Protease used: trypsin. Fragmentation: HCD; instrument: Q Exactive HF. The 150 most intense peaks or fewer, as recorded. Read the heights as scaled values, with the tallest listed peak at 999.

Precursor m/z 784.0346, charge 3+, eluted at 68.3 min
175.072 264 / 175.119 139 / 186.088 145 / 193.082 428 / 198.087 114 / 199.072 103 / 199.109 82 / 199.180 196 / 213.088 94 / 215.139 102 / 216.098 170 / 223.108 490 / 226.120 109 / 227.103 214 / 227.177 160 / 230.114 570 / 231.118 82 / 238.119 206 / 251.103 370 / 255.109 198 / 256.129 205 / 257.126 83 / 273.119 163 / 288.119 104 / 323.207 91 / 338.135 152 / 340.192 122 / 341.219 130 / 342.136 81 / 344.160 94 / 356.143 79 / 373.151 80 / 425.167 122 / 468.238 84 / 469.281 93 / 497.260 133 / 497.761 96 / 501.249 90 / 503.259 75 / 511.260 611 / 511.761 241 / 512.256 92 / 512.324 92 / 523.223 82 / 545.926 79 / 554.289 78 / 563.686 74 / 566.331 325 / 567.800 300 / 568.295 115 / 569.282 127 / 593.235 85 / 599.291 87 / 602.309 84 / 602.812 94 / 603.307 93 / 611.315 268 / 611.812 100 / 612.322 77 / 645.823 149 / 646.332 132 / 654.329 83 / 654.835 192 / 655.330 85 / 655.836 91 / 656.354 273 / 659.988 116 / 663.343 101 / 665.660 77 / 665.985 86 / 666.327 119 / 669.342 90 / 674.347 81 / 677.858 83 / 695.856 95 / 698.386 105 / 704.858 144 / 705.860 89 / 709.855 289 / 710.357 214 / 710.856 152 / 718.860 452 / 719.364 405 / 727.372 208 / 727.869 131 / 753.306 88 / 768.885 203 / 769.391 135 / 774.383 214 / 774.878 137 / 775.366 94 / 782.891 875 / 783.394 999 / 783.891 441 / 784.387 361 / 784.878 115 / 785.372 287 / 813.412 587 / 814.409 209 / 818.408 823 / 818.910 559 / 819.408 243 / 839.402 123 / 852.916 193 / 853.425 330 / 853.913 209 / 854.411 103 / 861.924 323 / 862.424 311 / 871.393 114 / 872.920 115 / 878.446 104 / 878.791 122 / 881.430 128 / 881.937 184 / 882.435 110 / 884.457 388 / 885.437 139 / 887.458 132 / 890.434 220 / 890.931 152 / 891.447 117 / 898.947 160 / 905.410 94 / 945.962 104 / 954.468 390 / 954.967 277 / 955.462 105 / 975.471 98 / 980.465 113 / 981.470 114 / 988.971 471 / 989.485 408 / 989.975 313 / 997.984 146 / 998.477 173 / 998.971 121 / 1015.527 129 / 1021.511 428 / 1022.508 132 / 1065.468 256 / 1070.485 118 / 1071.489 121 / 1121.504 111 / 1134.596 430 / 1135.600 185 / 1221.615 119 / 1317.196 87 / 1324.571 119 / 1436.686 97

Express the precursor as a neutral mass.
It is 2349.082 Da, since (m/z − 1.00728) × 3 gives that value.

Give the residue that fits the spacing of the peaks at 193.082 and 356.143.
The spacing of 163.061 matches tyrosine (Y), whose residue mass is 163.063.

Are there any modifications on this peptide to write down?
No, there is none to report.

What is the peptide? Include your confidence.
- RLLEGEDAHLSSQQASGQSYSS (confidence 99%)

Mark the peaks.
- y2-H2O, 175.07
- internal GQ, 186.09
- y2, 193.08
- internal SQ-H2O, 198.09
- internal LL-CO, 199.18
- internal SQ, 216.10
- internal SY-CO, 223.11
- internal LL, 227.18
- internal SY, 251.10
- internal SGQ-H2O, 255.11
- internal QQ, 257.13
- internal SGQ, 273.12
- y3-H2O, 338.14
- internal SQQ, 344.16
- y3, 356.14
- y4-H2O, 425.17
- b9++, 511.26
- b9++ isotope, 511.76
- b4, 512.32
- b10++, 567.80
- b11-H2O++, 602.31
- b11-NH3++, 602.81
- b11++, 611.32
- b11++ isotope, 611.81
- b12-H2O++, 645.82
- b12++, 654.84
- b6, 698.39
- b13-H2O++, 709.86
- b13-H2O++ isotope, 710.36
- b13-H2O++ 2nd isotope, 710.86
- b13++, 718.86
- b13++ isotope, 719.36
- b14-NH3++, 774.38
- b14-NH3++ isotope, 774.88
- b7, 813.41
- b7 isotope, 814.41
- b15++, 818.41
- b15++ isotope, 818.91
- b15++ 2nd isotope, 819.41
- b16-H2O++, 852.92
- b16-NH3++, 853.43
- b16++, 861.92
- b16++ isotope, 862.42
- b17-H2O++, 881.43
- b17-NH3++, 881.94
- b17-NH3++ isotope, 882.44
- b8, 884.46
- b17++, 890.43
- b17++ isotope, 890.93
- b18-NH3++, 945.96
- b18++, 954.47
- b18++ isotope, 954.97
- b18++ 2nd isotope, 955.46
- b19-H2O++, 988.97
- b19-NH3++, 989.49
- b19++, 997.98
- b19++ isotope, 998.48
- b19++ 2nd isotope, 998.97
- b9, 1021.51
- b9 isotope, 1022.51
- b10, 1134.60
- b10 isotope, 1135.60
- b11, 1221.62